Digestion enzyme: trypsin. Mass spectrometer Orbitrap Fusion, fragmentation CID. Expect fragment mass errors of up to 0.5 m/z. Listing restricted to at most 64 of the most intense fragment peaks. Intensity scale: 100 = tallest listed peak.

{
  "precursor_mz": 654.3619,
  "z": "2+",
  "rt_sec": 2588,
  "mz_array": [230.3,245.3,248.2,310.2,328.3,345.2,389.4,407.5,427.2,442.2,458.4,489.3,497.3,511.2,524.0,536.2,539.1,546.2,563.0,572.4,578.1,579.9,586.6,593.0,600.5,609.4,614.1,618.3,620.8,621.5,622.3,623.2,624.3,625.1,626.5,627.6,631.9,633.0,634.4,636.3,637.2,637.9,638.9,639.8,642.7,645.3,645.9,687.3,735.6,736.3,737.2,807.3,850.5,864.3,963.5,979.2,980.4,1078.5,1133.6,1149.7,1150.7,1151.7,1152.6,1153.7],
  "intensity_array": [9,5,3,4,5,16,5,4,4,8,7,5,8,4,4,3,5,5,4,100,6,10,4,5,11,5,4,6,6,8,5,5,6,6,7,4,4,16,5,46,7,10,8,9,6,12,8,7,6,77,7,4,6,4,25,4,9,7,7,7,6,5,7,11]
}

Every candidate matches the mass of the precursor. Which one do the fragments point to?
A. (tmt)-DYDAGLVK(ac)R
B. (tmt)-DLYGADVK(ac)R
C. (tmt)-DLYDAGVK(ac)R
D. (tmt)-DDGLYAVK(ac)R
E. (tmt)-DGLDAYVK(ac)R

(tmt)-DLYDAGVK(ac)R, listed as C. Matched b and y ion counts: 6 for A, 8 for B, 11 for C, 4 for D and 4 for E.

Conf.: 99%
Annotation:
ion	m/z
y5	572.4
b4	736.3
y8 or b7	963.5
b1 or y2	345.2
prec-H2O++	645.3
b3	621.5
b4 iso1	737.2
b8	1133.6
b2	458.4
y7	850.5
y2-NH3	328.3
y3-NH3	427.2